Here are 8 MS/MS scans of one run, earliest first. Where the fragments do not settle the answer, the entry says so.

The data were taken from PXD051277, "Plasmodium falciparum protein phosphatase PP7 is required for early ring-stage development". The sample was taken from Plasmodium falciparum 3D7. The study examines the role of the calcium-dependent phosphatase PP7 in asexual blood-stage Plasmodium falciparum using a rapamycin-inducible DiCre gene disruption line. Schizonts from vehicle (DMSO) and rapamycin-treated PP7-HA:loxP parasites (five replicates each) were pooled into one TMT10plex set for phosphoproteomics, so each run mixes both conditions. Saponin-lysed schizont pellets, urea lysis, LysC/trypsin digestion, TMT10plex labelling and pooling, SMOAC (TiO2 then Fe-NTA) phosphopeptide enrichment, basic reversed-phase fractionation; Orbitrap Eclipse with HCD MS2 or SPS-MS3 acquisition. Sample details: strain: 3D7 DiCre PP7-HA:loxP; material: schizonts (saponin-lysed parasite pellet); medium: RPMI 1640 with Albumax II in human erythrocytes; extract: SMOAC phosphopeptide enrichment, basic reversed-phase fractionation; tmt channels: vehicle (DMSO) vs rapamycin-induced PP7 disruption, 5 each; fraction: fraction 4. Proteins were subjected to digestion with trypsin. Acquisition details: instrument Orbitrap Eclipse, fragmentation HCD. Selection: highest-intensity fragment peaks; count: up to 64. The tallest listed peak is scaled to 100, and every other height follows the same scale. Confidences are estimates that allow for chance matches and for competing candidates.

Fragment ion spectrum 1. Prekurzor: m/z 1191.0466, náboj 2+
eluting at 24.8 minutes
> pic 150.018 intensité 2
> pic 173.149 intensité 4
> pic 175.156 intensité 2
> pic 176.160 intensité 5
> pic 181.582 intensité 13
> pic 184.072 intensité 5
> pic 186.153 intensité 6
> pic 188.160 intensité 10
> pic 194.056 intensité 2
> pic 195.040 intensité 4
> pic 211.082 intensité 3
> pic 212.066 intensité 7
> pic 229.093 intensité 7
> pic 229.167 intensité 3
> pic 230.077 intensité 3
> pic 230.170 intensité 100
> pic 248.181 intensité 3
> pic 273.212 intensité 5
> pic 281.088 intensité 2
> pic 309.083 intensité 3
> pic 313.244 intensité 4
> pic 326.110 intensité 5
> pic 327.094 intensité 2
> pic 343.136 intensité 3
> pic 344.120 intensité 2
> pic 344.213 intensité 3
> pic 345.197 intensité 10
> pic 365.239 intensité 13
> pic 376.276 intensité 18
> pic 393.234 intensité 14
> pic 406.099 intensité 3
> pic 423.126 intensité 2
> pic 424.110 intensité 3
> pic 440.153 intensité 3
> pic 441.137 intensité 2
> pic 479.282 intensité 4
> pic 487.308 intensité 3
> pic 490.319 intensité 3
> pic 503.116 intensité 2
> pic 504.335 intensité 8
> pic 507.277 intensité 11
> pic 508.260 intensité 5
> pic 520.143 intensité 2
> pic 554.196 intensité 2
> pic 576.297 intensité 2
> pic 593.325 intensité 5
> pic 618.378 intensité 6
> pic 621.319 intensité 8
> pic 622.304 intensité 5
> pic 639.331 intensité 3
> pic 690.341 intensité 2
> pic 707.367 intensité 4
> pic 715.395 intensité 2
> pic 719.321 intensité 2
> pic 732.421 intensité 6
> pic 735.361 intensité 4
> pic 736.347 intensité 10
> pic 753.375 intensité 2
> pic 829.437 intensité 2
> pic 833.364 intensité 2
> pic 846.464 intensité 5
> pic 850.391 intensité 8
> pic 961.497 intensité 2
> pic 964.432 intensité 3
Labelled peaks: y2 +K(+229.16)N 490.319, y6 961.497, b1 +(+229.16)-Y 393.234, b2 +N 507.277, b3 +N 621.319, b4 +N 735.361, b5 +D 850.391, b6 +N 964.432, y5-18 829.437, b5-17 833.364, a1 365.239, a2 479.282, a3 593.325, a4 707.367, whole tag 230.170
Proposed peptide: (+229.16)-YNNNDNNNNNNENNK(+229.16)N 0.99
Formula: C88[13C]8H147N31[15N]2O38 | Precursor error: -0.3 ppm | Backbone bonds with an ion: 8 of 15 | Measured neutral mass: 2380.079 Da

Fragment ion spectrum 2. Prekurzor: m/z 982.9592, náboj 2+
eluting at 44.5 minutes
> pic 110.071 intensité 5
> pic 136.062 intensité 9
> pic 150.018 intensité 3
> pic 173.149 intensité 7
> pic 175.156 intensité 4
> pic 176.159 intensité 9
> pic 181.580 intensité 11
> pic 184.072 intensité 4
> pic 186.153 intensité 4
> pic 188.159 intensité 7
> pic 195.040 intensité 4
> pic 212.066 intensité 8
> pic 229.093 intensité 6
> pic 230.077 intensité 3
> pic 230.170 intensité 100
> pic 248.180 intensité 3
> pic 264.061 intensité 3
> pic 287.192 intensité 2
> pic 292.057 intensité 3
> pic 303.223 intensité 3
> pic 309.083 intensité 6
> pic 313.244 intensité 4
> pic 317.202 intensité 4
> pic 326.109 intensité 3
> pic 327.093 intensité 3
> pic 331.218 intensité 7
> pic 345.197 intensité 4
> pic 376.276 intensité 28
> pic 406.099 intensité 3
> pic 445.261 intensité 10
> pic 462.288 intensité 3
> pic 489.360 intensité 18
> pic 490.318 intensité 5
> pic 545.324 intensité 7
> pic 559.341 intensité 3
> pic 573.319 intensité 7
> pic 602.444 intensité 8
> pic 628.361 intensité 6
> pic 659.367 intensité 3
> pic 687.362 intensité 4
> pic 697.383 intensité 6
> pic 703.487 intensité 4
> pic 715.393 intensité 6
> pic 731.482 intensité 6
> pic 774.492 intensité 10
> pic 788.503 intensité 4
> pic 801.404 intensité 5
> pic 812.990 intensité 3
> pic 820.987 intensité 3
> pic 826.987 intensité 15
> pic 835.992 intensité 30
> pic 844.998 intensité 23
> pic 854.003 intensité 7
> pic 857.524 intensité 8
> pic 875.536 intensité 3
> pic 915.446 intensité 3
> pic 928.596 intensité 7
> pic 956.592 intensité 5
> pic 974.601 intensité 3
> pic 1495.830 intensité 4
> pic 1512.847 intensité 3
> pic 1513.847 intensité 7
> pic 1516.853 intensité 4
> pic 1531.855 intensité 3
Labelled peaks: y1 +K(+229.16) 376.276, y2 +N 490.318, b1 +(+229.16)-S 317.202, b3 +GK(+229.16) 731.482, b4 +G 788.503, b5 +S 875.536, b6 +V 974.601, y3-98 559.341, b5-18 857.524, b6-18 956.592, a3 703.487, whole tag 230.170
Proposed peptide: (+229.16)-SGK(+229.16)GSVS(+79.97)S(+79.97)S(+79.97)NK(+229.16) 0.85
Formula: C64[13C]12H135N17[15N]3O33P3 | Precursor error: +0.6 ppm | Backbone bonds with an ion: 7 of 10 | Measured neutral mass: 1963.904 Da

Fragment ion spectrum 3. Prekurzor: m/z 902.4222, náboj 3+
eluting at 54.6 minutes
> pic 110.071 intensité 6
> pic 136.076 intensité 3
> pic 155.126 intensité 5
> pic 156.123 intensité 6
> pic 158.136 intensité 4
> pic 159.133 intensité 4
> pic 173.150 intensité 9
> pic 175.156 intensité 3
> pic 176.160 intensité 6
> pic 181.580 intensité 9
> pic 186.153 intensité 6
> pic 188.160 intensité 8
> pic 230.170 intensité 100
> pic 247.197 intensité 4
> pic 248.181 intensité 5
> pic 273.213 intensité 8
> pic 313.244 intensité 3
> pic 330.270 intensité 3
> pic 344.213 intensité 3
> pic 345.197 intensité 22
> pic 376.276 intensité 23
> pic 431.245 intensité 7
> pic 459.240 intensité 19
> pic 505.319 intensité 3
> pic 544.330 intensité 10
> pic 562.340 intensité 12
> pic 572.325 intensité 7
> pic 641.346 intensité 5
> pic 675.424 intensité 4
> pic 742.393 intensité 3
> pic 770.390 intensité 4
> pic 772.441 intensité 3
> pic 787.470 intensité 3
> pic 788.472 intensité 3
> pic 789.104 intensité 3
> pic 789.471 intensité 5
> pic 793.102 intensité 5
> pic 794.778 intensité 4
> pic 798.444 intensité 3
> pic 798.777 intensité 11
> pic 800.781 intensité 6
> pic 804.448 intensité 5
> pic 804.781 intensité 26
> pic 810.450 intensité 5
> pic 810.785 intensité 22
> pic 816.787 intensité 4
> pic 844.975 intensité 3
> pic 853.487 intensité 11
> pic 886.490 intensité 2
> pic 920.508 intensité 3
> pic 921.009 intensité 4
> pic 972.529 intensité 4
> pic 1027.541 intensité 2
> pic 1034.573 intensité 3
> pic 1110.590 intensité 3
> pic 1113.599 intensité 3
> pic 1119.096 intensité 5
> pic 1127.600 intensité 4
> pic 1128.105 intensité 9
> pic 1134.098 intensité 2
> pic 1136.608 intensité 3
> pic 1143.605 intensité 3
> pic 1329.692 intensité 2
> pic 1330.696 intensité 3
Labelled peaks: y1 +K(+229.16) 376.276, y2 +E 505.319, y3 +G 562.340, y4 +I 675.424, y5 +N 789.471, b1 +(+229.16)-D 345.197, b2 +N 459.240, b3 +I 572.325, y5-17 772.441, y6-17 886.490, y7-98 972.529, b4-98 641.346, b5-98 770.390, a2 431.245, a3 544.330, whole tag 230.170
Proposed peptide: (+229.16)-DNIS(+79.97)ES(+79.97)SK(+229.16)RS(+79.97)NNIGEK(+229.16) 0.35 or (+229.16)-DNIS(+79.97)ESS(+79.97)K(+229.16)RS(+79.97)NNIGEK(+229.16) 0.35 or (+229.16)-DNIS(+79.97)ES(+79.97)S(+79.97)K(+229.16)RSNNIGEK(+229.16) 0.20 or (+229.16)-DNISES(+79.97)S(+79.97)K(+229.16)RS(+79.97)NNIGEK(+229.16) 0.10
The peaks do not settle the modification site.
Measured neutral mass: 2704.245 Da

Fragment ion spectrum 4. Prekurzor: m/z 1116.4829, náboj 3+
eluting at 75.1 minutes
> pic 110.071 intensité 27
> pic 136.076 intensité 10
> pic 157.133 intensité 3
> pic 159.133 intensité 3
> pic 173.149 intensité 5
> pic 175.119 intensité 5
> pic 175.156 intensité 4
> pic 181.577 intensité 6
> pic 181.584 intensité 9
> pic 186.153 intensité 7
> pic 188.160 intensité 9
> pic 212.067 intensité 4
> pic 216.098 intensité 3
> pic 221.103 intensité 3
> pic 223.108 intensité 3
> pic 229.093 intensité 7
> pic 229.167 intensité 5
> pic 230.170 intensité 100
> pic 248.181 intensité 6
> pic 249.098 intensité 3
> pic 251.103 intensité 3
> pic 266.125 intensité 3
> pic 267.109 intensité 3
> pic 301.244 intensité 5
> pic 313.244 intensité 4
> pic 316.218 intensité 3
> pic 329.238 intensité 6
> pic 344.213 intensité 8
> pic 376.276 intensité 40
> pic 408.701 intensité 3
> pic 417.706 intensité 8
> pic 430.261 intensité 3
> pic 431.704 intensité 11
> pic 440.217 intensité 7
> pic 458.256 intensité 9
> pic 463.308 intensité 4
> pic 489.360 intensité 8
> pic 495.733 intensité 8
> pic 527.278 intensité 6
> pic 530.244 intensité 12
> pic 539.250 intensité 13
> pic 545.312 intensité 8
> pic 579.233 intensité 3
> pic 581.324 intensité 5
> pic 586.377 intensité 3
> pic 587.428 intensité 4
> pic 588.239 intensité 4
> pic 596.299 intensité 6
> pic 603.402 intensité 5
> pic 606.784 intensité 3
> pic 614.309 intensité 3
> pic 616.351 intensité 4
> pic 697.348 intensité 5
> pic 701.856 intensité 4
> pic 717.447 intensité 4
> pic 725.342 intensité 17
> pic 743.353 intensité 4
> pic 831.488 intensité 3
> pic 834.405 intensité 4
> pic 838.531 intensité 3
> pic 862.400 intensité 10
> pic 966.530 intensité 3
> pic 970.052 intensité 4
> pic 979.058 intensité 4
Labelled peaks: y1 +K(+229.16) 376.276, y2 +I 489.360, y3 +N 603.402, y4 +N 717.447, y5 +N 831.488, b1 +(+229.16)-N 344.213, b2 +N 458.256, y3-17 586.377, b3-98 527.278, b4-98 614.309, b5-98 743.353, b8-98(2+) 588.239, a1 316.218, a2 430.261, Imm-H 110.071, Imm-Y 136.076, whole tag 230.170
Proposed peptide: (+229.16)-NNS(+79.97)SEHQS(+79.97)YVNNISYDNC(+57.02)NNNIK(+229.16) as its M+1 isotope 0.50 or (+229.16)-NNSS(+79.97)EHQS(+79.97)YVNNISYDNC(+57.02)NNNIK(+229.16) as its M+1 isotope 0.20 or (+229.16)-NNS(+79.97)SEHQSYVNNIS(+79.97)YDNC(+57.02)NNNIK(+229.16) as its M+1 isotope 0.05 or (+229.16)-NNS(+79.97)SEHQSY(+79.97)VNNISYDNC(+57.02)NNNIK(+229.16) as its M+1 isotope 0.05
The peaks do not settle the modification site.
Measured neutral mass: 3346.427 Da (M+1 peak)

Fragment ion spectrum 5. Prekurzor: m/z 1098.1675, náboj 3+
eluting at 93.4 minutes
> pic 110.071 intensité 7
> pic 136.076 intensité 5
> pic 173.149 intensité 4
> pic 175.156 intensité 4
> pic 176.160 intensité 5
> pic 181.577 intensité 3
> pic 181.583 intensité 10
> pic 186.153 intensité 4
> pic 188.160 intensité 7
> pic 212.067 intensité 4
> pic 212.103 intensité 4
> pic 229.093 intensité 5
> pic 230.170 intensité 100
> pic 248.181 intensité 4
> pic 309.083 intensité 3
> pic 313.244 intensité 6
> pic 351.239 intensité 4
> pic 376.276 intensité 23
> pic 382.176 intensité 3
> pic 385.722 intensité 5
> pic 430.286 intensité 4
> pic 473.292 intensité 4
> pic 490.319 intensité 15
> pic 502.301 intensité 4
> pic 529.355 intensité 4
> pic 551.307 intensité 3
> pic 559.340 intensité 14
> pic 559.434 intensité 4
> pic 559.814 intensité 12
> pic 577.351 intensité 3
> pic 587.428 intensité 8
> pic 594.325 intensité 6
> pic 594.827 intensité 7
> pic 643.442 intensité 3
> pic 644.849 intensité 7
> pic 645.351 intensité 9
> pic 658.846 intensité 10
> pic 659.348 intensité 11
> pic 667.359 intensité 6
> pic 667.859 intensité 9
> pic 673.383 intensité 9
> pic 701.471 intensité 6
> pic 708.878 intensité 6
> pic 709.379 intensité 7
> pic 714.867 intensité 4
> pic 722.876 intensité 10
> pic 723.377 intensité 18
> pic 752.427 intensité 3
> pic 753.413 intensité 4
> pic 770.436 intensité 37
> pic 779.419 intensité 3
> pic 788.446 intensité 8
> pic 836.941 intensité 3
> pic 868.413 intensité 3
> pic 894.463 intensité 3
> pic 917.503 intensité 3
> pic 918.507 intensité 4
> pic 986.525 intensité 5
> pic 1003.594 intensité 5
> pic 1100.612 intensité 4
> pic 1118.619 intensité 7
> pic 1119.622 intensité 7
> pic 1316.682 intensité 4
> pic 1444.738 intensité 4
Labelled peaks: y1 +K(+229.16) 376.276, y2 +N 490.319, y5 +PNS(+79.97) 868.413, b1 +(+229.16)-K(+229.16) 587.428, b2 +N 701.471, b2(2+) 351.239, b5 +TSN 1003.594, b5(2+) 502.301, b6 +D 1118.619, b6(2+) 559.814, y2-17 473.292, y3-98 559.340, y4-98 673.383, y5-98 770.436, y5-98(2+) 385.722, y6-98 917.503, b6-18 1100.612, b6-17(2+) 551.307, b7-98(2+) 594.325, b8-98 1316.682, b8-98(2+) 658.846, b9-98 1444.738, b9-98(2+) 722.876, b10-98(2+) 779.419, a1 559.434, whole tag 230.170, b7-98(2+) iso1 594.827, b8-98(2+) iso1 659.348, b6 iso1 1119.622
Proposed peptide: (+229.16)-K(+229.16)NTSNDS(+79.97)EQINNNLS(+79.97)FPNS(+79.97)NK(+229.16) 0.99
Formula: C120[13C]12H216N34[15N]3O54P3 | Precursor error: -0.4 ppm | Backbone bonds with an ion: 7 of 20 | Measured neutral mass: 3291.481 Da

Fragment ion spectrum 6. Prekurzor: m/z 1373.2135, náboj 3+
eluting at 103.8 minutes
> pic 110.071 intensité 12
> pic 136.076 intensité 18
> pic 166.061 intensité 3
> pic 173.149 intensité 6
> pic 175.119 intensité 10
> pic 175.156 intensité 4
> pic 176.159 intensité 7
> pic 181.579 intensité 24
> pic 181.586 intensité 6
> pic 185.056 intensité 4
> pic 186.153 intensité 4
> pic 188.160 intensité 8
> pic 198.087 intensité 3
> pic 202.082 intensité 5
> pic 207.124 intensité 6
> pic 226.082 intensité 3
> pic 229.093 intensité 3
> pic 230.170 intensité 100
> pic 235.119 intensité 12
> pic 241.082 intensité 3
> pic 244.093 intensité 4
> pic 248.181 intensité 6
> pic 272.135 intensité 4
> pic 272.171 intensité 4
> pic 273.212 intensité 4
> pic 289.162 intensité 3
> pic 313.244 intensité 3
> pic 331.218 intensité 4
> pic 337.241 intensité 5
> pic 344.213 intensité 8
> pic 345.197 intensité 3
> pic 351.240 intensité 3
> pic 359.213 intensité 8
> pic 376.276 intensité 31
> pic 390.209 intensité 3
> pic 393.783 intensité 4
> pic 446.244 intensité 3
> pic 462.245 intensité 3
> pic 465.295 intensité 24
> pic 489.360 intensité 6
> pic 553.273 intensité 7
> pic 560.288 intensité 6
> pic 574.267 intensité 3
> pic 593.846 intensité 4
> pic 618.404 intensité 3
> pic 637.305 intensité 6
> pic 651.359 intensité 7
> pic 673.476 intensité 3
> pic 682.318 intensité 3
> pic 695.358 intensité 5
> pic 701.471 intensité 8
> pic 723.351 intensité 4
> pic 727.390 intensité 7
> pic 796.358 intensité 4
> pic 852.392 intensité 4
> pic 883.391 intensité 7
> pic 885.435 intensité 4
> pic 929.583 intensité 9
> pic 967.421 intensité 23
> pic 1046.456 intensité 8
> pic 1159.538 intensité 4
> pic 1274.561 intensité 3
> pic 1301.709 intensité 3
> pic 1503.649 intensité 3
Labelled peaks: y1 +R 175.119, y2 +N 289.162, y3 +T 390.209, y4 +Y 553.273, y5 +E 682.318, y6 +N 796.358, y7 +S 883.391, y8 +Y 1046.456, y9 +L 1159.538, y10 +D 1274.561, b1 +(+229.16)-N 344.213, b2 +K(+229.16) 701.471, b2(2+) 351.240, b4 +ID 929.583, b4(2+) 465.295, b6(2+) +QE 593.846, b7 +D 1301.709, b7(2+) 651.359, y2-17 272.135, a2 673.476, Imm-Y 136.076, whole tag 230.170
Proposed peptide: (+229.16)-NK(+229.16)IDQEDS(+79.97)T(+79.97)MS(+79.97)DEYNM(+15.99)NNDLYSNEYTNR 0.25 or (+229.16)-NK(+229.16)IDQEDS(+79.97)TM(+15.99)S(+79.97)DEY(+79.97)NMNNDLYSNEYTNR 0.25 or (+229.16)-NK(+229.16)IDQEDS(+79.97)T(+79.97)M(+15.99)S(+79.97)DEYNMNNDLYSNEYTNR 0.15 or (+229.16)-NK(+229.16)IDQEDST(+79.97)M(+15.99)S(+79.97)DEY(+79.97)NMNNDLYSNEYTNR 0.15
The peaks do not settle the modification site.
Measured neutral mass: 4116.619 Da

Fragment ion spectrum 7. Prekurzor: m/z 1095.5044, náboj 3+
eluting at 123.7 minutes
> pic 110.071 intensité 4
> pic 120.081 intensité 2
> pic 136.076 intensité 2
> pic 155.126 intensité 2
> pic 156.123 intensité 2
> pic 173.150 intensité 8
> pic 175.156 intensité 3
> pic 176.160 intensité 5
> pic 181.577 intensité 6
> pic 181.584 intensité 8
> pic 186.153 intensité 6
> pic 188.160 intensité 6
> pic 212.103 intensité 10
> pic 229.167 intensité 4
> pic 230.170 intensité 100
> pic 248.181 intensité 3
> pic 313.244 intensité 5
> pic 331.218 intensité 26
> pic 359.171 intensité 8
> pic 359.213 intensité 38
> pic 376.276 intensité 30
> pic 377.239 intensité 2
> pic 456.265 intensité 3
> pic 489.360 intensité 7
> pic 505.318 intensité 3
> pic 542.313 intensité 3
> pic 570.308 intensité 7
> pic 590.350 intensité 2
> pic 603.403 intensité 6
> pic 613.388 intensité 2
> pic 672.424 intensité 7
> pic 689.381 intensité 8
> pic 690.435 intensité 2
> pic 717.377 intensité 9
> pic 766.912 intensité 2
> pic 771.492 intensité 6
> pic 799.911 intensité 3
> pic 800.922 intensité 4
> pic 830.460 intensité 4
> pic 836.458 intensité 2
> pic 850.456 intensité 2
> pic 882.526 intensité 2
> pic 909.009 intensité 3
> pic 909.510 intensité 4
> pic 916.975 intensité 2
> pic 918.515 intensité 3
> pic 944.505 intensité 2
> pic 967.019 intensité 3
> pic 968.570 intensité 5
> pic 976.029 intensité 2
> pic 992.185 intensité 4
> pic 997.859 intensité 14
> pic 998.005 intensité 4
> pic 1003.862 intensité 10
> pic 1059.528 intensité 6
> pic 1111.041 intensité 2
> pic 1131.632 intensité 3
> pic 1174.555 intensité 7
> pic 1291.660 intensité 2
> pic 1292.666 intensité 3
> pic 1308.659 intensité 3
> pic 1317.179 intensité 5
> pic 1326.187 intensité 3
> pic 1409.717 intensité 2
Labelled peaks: y1 +K(+229.16) 376.276, y2 +L 489.360, y3 +N 603.403, b1 +(+229.16)-E 359.213, b2 +P 456.265, b3 +N 570.308, b4 +F 717.377, b5 +I 830.460, b6 +N 944.505, b7 +D 1059.528, b8 +D 1174.555, y4-98 672.424, y5-98 771.492, b10-98(2+) 800.922, b11-98(2+) 850.456, a1 331.218, a3 542.313, a4 689.381, internal-PNF 359.171, Imm-F 120.081, Imm-Y 136.076, whole tag 230.170
Proposed peptide: (+229.16)-EPNFINDDK(+229.16)S(+79.97)VC(+57.02)YS(+79.97)QVS(+79.97)NLK(+229.16) 0.60 or (+229.16)-EPNFINDDK(+229.16)S(+79.97)VC(+57.02)Y(+79.97)SQVS(+79.97)NLK(+229.16) 0.30 or (+229.16)-EPNFINDDK(+229.16)S(+79.97)VC(+57.02)Y(+79.97)S(+79.97)QVSNLK(+229.16) 0.10
The peaks do not settle the modification site.
Measured neutral mass: 3283.491 Da

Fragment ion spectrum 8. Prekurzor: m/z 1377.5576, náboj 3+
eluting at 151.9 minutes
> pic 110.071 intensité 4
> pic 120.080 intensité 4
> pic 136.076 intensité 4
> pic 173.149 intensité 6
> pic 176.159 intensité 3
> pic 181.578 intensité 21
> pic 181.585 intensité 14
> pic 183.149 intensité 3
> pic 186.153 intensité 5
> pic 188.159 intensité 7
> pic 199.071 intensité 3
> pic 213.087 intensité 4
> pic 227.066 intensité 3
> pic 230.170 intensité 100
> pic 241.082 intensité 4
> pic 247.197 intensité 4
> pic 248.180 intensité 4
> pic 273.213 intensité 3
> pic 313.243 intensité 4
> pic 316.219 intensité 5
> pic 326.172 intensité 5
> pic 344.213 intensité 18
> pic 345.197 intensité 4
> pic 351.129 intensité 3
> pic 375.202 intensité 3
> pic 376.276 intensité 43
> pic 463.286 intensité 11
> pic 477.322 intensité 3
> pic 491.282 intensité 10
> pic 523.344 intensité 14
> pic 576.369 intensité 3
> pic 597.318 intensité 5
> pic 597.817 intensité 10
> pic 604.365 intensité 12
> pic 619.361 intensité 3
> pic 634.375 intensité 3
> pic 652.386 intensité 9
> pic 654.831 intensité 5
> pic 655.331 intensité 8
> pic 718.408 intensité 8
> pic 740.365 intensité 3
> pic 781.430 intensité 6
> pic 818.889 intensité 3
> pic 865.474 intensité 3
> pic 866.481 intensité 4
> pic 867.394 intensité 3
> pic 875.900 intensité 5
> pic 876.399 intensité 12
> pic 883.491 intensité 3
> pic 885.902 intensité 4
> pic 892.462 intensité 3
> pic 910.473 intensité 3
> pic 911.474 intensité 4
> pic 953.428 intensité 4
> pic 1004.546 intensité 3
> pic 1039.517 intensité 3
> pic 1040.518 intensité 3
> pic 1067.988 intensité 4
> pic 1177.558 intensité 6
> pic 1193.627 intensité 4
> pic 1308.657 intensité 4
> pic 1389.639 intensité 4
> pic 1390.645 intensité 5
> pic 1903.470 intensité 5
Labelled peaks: y1 +K(+229.16) 376.276, y2 +F 523.344, y3 +E 652.386, y4 +E 781.430, y5 +E 910.473, y6 +E 1039.517, b1 +(+229.16)-N 344.213, b2 +F 491.282, b3 +L 604.365, b4 +N 718.408, b5 +F 865.474, b8 +RGD 1193.627, b8(2+) 597.318, b9 +D 1308.657, b9(2+) 654.831, y3-18 634.375, y5-18 892.462, b6-17 1004.546, b13-98(2+) 875.900, a1 316.219, a2 463.286, a3 576.369, internal-PID 326.172, internal-FLN 375.202, Imm-F 120.080, whole tag 230.170, y6 iso1 1040.518
Proposed peptide: (+229.16)-NFLNFRGDDS(+79.97)EEDGPIDNSNPDS(+79.97)S(+79.97)EEEEFK(+229.16) 0.30 or (+229.16)-NFLNFRGDDS(+79.97)EEDGPIDNS(+79.97)NPDS(+79.97)SEEEEFK(+229.16) 0.30 or (+229.16)-NFLNFRGDDS(+79.97)EEDGPIDNS(+79.97)NPDSS(+79.97)EEEEFK(+229.16) 0.25
The peaks do not settle the modification site.
Measured neutral mass: 4129.651 Da